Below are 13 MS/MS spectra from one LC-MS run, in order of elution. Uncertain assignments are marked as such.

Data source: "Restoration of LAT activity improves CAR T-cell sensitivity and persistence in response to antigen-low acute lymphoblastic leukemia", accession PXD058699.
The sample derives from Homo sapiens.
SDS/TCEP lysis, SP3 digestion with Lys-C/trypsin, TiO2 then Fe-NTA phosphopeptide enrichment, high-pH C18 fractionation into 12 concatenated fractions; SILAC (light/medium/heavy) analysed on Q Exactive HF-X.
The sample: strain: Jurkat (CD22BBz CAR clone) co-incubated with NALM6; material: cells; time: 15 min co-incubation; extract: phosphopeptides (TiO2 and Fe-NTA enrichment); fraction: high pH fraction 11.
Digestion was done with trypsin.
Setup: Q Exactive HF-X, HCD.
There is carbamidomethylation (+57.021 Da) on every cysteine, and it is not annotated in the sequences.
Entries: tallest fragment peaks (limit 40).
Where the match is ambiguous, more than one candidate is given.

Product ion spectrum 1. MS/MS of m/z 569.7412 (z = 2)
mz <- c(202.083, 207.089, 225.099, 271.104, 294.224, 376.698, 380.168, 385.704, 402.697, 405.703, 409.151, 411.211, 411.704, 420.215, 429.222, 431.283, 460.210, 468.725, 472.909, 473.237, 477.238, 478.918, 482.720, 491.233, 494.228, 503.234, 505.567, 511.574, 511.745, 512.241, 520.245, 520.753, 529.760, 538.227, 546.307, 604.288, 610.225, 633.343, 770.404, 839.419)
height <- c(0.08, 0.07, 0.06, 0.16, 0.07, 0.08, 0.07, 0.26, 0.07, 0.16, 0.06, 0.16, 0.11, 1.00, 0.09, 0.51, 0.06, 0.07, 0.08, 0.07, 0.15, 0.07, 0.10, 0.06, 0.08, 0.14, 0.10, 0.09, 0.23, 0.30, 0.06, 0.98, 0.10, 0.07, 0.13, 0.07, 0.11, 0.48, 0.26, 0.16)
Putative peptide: SNS(+79.97)HSDHIR(+6.02)
Reliability: 99%
Other possibilities: none
Ions assigned: b2 at 202.083, HS-H2O internal at 207.089, HS internal at 225.099, b3-H3PO4 at 271.104, y2 at 294.224, y6-H2O++ at 376.698, y6++ at 385.704, y7-H3PO4++ at 420.215, y3 at 431.283, y8-H3PO4++ at 477.238, prec-H3PO4++ at 520.753, y4 at 546.307, b6-H3PO4 at 610.225, y5 at 633.343, y6 at 770.404, y7-H3PO4 at 839.419

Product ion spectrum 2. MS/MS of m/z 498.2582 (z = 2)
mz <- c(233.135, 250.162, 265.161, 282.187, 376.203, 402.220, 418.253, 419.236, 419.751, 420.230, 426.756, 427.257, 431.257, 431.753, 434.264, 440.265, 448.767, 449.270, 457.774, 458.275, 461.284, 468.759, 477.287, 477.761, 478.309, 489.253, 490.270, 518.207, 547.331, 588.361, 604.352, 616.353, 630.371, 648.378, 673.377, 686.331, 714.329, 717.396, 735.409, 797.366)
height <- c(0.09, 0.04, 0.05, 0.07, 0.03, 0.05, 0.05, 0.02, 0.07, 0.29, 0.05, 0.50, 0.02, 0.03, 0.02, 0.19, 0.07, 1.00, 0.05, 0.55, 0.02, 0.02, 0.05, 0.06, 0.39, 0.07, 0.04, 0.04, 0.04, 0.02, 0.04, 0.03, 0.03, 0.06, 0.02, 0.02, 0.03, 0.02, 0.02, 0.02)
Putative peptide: SR(+6.02)TS(+79.97)PVTR(+6.02)
Reliability: 98%
Other possibilities: none
Ions assigned: b2-NH3 at 233.135, b2 at 250.162, y2-NH3 at 265.161, y2 at 282.187, b4-H3PO4 at 420.230, prec-H3PO4++ at 449.270, y4-NH3 at 461.284, y4 at 478.309, prec-H2O++ at 489.253, b4 at 518.207, y5-H3PO4 at 547.331, b6-H3PO4 at 616.353, y6-H3PO4 at 648.378, a6 at 686.331, b6 at 714.329, b7-H3PO4 at 717.396, b7-H2O at 797.366

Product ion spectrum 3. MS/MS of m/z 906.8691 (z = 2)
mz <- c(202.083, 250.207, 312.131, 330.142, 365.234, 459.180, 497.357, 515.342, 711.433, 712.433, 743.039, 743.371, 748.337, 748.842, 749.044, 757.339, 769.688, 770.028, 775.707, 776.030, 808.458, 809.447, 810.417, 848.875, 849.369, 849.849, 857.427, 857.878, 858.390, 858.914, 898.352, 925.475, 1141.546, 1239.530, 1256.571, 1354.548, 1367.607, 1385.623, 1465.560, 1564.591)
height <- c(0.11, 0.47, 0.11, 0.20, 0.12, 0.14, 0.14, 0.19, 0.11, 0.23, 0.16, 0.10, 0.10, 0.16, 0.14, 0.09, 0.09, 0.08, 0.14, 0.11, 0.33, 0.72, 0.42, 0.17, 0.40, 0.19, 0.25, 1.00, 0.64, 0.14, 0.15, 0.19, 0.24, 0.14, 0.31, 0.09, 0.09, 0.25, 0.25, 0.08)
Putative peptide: NSQEDSEDS(+79.97)EDK(+4.03)DVK(+4.03)
Reliability: 95%
Other possibilities: none
Ions assigned: b2 at 202.083, y2 at 250.207, b3-H2O at 312.131, b3 at 330.142, y3 at 365.234, b4 at 459.180, y4 at 497.357, y13-H3PO4++ at 757.339, y14++ at 849.849, prec-H3PO4++ at 857.878, prec-NH3++ at 898.352, y8-H3PO4 at 925.475, y10-H3PO4 at 1141.546, y10 at 1239.530, y11-H3PO4 at 1256.571, y11 at 1354.548, y12-H3PO4 at 1385.623, b13-H3PO4 at 1465.560

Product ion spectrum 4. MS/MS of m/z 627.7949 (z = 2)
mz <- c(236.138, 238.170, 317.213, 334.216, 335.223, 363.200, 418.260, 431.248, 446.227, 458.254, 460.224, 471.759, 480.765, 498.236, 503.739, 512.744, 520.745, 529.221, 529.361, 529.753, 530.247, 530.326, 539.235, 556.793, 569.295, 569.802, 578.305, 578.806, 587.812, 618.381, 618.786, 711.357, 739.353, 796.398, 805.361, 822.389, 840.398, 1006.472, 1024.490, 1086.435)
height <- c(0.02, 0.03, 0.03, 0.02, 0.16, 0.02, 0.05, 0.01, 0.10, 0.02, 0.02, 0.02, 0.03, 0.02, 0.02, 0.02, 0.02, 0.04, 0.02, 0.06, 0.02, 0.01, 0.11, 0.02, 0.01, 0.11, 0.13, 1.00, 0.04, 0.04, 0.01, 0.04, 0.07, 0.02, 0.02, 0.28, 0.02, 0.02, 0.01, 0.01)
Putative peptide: R(+6.02)TCDSIT(+79.97)PSK(+4.03)
Reliability: 99%
Other possibilities: none
Ions assigned: y2 at 238.170, y3-H2O at 317.213, y3 at 335.223, y4-H3PO4 at 418.260, b8-H3PO4++ at 460.224, b9-H3PO4++ at 503.739, b4 at 539.235, prec-H3PO4++ at 578.806, y6-H3PO4 at 618.381, prec-H2O++ at 618.786, a6 at 711.357, b6 at 739.353, b7-H3PO4 at 822.389, b9-H3PO4 at 1006.472, b9-H2O at 1086.435

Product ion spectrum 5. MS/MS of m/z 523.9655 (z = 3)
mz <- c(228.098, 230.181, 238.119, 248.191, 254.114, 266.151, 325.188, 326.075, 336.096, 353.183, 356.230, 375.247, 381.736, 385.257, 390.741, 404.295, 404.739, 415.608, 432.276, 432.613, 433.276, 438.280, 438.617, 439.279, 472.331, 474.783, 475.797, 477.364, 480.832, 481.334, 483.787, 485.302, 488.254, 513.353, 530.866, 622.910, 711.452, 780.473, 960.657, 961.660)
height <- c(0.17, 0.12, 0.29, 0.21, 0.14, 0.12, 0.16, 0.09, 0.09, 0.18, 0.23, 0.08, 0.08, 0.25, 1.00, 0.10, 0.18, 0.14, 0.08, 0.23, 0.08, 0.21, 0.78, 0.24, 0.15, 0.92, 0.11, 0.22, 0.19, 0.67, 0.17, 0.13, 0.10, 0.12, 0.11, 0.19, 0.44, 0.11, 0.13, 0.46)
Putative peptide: SAS(+79.97)PSVPGPTK(+4.03)PK(+4.03)PK(+4.03)
Reliability: 50%
Other possibilities: S(+79.97)ASPSVPGPTK(+4.03)PK(+4.03)PK(+4.03) - 40%
Ions assigned (top candidate): b3-H3PO4 at 228.098, y2-H2O at 230.181, y2 at 248.191, b3 at 326.075, AS(+79.97)P internal at 336.096, PGPT internal at 353.183, y7++ at 404.295, y12+++ at 415.608, y9-H2O++ at 472.331, y4 at 477.364, y9++ at 481.334, PGPTK(+4.03) internal at 485.302, y10++ at 530.866, y12++ at 622.910, y9 at 961.660

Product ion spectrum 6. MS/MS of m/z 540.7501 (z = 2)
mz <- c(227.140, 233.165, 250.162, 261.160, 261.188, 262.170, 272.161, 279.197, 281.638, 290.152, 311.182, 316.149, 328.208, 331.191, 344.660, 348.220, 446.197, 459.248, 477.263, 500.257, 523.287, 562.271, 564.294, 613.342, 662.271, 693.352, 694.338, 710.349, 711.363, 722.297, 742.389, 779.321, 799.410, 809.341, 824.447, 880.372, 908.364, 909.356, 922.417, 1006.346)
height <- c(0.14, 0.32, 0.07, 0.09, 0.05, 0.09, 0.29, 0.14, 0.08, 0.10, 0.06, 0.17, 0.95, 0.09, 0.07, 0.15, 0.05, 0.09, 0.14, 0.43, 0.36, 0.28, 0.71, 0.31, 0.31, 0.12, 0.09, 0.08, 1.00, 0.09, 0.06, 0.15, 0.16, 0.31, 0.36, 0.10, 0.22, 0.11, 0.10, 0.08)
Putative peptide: SALFSES(+79.97)QK(+4.03)
Reliability: 98%
Other possibilities: none
Ions assigned: LF-CO internal at 233.165, LF internal at 261.160, y2-H2O at 261.188, y2-NH3 at 262.170, b3 at 272.161, y2 at 279.197, y3-H3PO4 at 348.220, y3 at 446.197, y4-H3PO4 at 477.263, y5-H3PO4 at 564.294, y5 at 662.271, y6-H3PO4 at 711.363, y6 at 809.341, y7-H3PO4 at 824.447, y7 at 922.417

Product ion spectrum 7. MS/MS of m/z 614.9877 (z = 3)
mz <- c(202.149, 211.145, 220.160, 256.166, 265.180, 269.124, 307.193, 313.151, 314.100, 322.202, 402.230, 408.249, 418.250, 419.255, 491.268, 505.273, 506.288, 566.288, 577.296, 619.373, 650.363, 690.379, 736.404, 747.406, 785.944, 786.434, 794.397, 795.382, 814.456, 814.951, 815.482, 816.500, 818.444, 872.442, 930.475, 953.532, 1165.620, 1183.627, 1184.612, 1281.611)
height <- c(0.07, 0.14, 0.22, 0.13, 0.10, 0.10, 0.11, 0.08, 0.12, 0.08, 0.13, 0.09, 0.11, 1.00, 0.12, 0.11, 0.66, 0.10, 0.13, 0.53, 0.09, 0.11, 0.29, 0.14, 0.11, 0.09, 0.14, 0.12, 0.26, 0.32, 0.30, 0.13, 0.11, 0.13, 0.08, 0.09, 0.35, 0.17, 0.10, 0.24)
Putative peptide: VGVSSK(+4.03)PDSS(+79.97)PVLSPGNK(+4.03)
Reliability: 60%
Other possibilities: VGVSSK(+4.03)PDS(+79.97)SPVLSPGNK(+4.03) - 30%
Ions assigned (top candidate): SK(+4.03)-H2O internal at 202.149, SK(+4.03) internal at 220.160, b3 at 256.166, y2 at 265.180, PGN internal at 269.124, SSK(+4.03) internal at 307.193, y3 at 322.202, y4-NH3 at 402.230, y8++ at 408.249, y4 at 419.255, y5 at 506.288, y6 at 619.373, y15++ at 794.397, y17++ at 872.442, b10-H3PO4 at 930.475, y12-H3PO4 at 1183.627, y12 at 1281.611

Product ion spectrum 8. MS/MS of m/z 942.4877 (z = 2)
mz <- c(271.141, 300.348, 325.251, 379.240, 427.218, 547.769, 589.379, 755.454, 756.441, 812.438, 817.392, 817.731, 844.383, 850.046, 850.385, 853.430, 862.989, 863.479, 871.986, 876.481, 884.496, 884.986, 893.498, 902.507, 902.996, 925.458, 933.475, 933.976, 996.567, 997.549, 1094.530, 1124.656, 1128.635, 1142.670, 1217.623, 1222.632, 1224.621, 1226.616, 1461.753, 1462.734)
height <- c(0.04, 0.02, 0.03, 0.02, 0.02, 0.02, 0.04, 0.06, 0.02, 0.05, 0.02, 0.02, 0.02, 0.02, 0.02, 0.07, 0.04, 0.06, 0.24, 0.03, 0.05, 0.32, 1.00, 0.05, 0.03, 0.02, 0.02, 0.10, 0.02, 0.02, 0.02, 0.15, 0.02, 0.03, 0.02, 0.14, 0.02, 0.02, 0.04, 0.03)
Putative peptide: R(+6.02)R(+6.02)PS(+79.97)LLSEFQPGNER(+6.02)
Reliability: 30%
Other possibilities: R(+6.02)R(+6.02)PSLLS(+79.97)EFQPGNER(+6.02) - 15%
Ions assigned (top candidate): b2 at 325.251, y7++ at 427.218, y14-H3PO4++ at 812.438, y7 at 853.430, b7-H2O at 884.496, prec-H3PO4++ at 893.498, b7 at 902.507, prec-H2O++ at 933.475, prec-NH3++ at 933.976, y13-H3PO4 at 1461.753

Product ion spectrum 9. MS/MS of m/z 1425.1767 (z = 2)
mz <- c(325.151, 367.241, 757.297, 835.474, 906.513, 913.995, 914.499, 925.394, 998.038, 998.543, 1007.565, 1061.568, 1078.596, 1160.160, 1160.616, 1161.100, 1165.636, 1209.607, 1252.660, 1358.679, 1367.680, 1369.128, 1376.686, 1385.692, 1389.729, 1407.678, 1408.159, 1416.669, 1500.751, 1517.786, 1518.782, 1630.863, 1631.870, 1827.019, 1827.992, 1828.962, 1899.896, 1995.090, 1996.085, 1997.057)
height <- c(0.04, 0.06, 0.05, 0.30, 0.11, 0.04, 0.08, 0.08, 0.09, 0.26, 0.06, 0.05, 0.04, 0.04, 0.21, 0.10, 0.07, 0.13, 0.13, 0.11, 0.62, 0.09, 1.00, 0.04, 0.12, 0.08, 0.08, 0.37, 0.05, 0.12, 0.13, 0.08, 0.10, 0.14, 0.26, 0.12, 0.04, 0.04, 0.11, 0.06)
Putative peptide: ESSEPTGS(+79.97)PAPVIQHSSATAPSNGLSVR(+6.02)
Reliability: 55%
Other possibilities: ESS(+79.97)EPTGSPAPVIQHSSATAPSNGLSVR(+6.02) - 20%; ES(+79.97)SEPTGSPAPVIQHSSATAPSNGLSVR(+6.02) - 10%; ESSEPT(+79.97)GSPAPVIQHSSATAPSNGLSVR(+6.02) - 5%
Ions assigned (top candidate): y3 at 367.241, b8-H3PO4 at 757.297, y8 at 835.474, y9 at 906.513, y18++ at 913.995, y18++ 13C at 914.499, b10-H3PO4 at 925.394, y20++ at 998.038, y10 at 1007.565, y11-NH3 at 1061.568, y11 at 1078.596, y12 at 1165.636, y13 at 1252.660, y14 at 1389.729, prec-NH3++ at 1416.669, y15-NH3 at 1500.751, y15 at 1517.786, y15 13C at 1518.782, y16 at 1630.863, y16 13C at 1631.870, y20 at 1995.090

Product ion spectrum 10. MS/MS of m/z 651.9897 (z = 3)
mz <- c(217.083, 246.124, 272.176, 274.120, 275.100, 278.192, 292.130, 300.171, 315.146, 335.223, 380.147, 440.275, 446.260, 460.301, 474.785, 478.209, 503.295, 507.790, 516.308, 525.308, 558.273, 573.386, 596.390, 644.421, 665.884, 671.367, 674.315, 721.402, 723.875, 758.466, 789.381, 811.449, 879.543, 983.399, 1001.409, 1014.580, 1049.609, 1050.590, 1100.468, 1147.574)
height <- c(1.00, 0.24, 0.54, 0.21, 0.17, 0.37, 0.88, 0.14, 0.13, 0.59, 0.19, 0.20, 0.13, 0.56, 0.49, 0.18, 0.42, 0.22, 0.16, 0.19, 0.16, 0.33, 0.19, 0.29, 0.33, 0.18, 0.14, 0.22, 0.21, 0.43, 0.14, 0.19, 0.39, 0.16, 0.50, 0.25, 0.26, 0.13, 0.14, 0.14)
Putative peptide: SEYQWITS(+79.97)PSVK(+4.03)EPSK(+4.03)
Reliability: 98%
Other possibilities: none
Ions assigned: b2 at 217.083, y3 at 335.223, b3 at 380.147, y8++ at 440.275, y4-H2O at 446.260, y9-H3PO4++ at 474.785, YQW internal at 478.209, y10-H3PO4++ at 525.308, y5 at 596.390, y12++ at 723.875, y8 at 879.543, y10-H3PO4 at 1049.609, y10 at 1147.574

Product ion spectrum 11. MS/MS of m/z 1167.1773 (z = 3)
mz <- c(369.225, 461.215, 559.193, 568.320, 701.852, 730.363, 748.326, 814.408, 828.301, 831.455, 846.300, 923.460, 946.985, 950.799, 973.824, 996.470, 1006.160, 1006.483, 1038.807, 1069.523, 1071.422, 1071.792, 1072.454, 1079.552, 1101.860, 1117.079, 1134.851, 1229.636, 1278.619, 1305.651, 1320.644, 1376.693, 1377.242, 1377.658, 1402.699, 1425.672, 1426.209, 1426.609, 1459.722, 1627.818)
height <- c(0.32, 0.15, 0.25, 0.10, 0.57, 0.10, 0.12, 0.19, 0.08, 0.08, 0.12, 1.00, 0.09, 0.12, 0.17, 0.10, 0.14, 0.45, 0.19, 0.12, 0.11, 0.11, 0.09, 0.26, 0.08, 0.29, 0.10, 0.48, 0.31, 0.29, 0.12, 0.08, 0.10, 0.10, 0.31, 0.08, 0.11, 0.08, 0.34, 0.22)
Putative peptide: GTEPS(+79.97)PGGT(+79.97)PQPSRPVS(+79.97)PAGPPEGVPEEAQPPR
Reliability: 60%
Other possibilities: GT(+79.97)EPS(+79.97)PGGTPQPSRPVS(+79.97)PAGPPEGVPEEAQPPR - 15%; GT(+79.97)EPSPGGT(+79.97)PQPSRPVS(+79.97)PAGPPEGVPEEAQPPR - 5%; GTEPS(+79.97)PGGT(+79.97)PQPS(+79.97)RPVSPAGPPEGVPEEAQPPR - 5%
Ions assigned (top candidate): y3 at 369.225, y5 at 568.320, y13++ at 701.852, y14++ at 730.363, y16++ at 814.408, b9-H3PO4 at 846.300, y8 at 923.460, y19-H3PO4++ at 946.985, b11-H3PO4 at 1071.422, y10 at 1079.552, y22-H3PO4++ at 1117.079, y24-H3PO4++ at 1229.636, y24++ at 1278.619, y12 at 1305.651, y13 at 1402.699, y28-H3PO4++ at 1425.672, y14 at 1459.722, y16 at 1627.818

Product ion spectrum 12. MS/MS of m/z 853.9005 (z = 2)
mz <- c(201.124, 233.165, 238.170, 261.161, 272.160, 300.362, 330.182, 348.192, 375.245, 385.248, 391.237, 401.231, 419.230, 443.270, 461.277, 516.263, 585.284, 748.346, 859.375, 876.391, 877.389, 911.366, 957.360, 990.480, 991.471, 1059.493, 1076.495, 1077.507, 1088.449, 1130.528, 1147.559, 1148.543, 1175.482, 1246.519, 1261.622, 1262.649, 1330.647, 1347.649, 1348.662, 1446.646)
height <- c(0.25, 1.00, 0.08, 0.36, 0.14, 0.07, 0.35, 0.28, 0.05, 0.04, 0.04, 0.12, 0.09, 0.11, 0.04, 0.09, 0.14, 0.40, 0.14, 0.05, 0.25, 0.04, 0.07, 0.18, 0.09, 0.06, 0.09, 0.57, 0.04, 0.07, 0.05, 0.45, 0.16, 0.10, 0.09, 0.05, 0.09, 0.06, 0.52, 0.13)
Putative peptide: FISLASLEYS(+79.97)DYSK(+4.03)
Reliability: 99%
Other possibilities: none
Ions assigned: IS internal at 201.124, a2 at 233.165, y2 at 238.170, b2 at 261.161, SLA internal at 272.160, b3-H2O at 330.182, b3 at 348.192, ISLA internal at 385.248, y3 at 401.231, b4-H2O at 443.270, b4 at 461.277, y4 at 516.263, y5-H3PO4 at 585.284, y6-H3PO4 at 748.346, y7-H3PO4 at 877.389, y7-H2O at 957.360, y8-H3PO4 at 990.480, y9-H3PO4 at 1077.507, y8 at 1088.449, y10-H3PO4 at 1148.543, y9 at 1175.482, y10 at 1246.519, y11-H3PO4 at 1261.622, y12-H3PO4 at 1348.662, y12 at 1446.646

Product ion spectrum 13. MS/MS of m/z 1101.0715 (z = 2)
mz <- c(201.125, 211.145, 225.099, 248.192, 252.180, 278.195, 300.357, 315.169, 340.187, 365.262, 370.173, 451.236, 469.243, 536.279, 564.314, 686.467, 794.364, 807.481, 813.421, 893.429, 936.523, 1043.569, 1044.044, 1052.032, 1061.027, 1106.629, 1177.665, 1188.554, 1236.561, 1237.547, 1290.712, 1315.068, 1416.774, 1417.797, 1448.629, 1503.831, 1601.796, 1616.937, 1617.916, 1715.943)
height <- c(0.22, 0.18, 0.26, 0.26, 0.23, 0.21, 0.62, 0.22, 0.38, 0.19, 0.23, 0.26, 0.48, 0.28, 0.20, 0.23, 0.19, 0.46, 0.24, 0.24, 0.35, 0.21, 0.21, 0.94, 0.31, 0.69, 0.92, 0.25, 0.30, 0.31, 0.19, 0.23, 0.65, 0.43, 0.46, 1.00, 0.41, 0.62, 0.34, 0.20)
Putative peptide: AGSATVLSGS(+79.97)IAGLEGGSQLALR(+6.02)
Reliability: 85%
Other possibilities: none
Ions assigned: TV internal at 201.125, y3 at 365.262, b5-H2O at 370.173, b6-H2O at 469.243, y8 at 807.481, y9 at 936.523, y11 at 1106.629, y12 at 1177.665, y16-H3PO4 at 1503.831, y16 at 1601.796